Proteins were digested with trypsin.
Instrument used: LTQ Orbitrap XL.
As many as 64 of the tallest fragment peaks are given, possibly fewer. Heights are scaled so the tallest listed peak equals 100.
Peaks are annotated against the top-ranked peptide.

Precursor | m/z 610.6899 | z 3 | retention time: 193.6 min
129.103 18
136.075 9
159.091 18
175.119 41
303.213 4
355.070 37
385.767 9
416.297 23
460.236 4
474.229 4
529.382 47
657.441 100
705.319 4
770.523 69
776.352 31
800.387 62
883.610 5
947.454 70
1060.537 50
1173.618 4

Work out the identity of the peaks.
y1 (175.119), y2 (303.213), y6^2 (385.767), y3 (416.297), b8^2 (474.229), y4 (529.382), y5 (657.441), y6 (770.523), b7 (800.387), y7 (883.610), b8 (947.454), b9 (1060.537), b10 (1173.618)

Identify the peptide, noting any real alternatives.
- TIRQDGEFLIQLIKR	99%

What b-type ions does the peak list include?
b7, b8, b9 and b10.